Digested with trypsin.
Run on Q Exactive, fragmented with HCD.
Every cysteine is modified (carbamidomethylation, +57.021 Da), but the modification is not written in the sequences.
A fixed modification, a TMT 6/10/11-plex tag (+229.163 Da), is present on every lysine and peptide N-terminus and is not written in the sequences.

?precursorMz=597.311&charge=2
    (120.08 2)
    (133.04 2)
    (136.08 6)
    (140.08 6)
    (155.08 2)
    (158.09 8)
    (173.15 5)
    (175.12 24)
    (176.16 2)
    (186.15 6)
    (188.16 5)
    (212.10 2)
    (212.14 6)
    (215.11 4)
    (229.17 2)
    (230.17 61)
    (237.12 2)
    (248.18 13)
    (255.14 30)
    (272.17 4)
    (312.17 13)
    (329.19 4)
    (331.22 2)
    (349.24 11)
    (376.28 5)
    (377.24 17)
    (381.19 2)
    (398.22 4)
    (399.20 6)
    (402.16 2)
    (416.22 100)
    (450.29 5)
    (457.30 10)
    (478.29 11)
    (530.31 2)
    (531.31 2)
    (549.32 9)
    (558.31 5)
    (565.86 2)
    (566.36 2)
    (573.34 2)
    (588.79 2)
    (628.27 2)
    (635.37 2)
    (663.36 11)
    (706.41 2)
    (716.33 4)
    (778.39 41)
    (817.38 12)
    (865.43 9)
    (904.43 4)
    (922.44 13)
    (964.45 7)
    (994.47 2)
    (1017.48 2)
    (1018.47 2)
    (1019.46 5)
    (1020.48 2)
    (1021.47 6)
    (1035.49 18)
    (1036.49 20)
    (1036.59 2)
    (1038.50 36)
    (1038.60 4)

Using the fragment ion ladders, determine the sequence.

The precursor sits at m/z 597.311 with charge 2+, so the neutral mass is 1192.607 Da.

The y series is read from the C-terminus and starts from water plus a proton (19.018):
y1 175.12: +156.10 = R
y2 272.17: +97.05 = P
y3 329.19: +57.02 = G
y4 416.22: +87.03 = S
y ion 716.33: +300.11 = a gap that may be H + Y, or N + W (this step gives no order)
y ion 817.38: +101.05 = T
Beyond the last y ion, up to the whole peptide (MH+): 376.23 = F with the terminal +229.16

b ions in order from the N-terminus, measured from a proton (1.007):
b1 377.24: +376.23 = F with the terminal +229.16
b2 478.29: +101.05 = T
b3 549.32: +71.03 = A
b4 663.36: +114.04 = N
b5 778.39: +115.03 = D
b6 865.43: +87.04 = S
b7 922.44: +57.01 = G
From the final b ion to the whole peptide (MH+ minus water): 253.16 = a gap that may be P + R (this step gives no order)

The peptide in the match is FTANDSGPR, at 1192.604 Da by calculation.

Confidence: near certain
Ions assigned:
imm. F: 120.08
int GP: 155.08
y1-NH3: 158.09
y1: 175.12
whole tag: 230.17
y2-NH3: 255.14
y2: 272.17
y3-NH3: 312.17
y3: 329.19
a1: 349.24
b1: 377.24
y4-H2O: 398.22
y4-NH3: 399.20
int TAND: 402.16
y4: 416.22
a2: 450.29
b2: 478.29
b3-H2O: 531.31
b3: 549.32
precursor-NH3^2: 588.79
y6-NH3: 628.27
a4: 635.37
b4: 663.36
y7: 716.33
b5: 778.39
y8: 817.38
b6: 865.43
b7-H2O: 904.43
b7: 922.44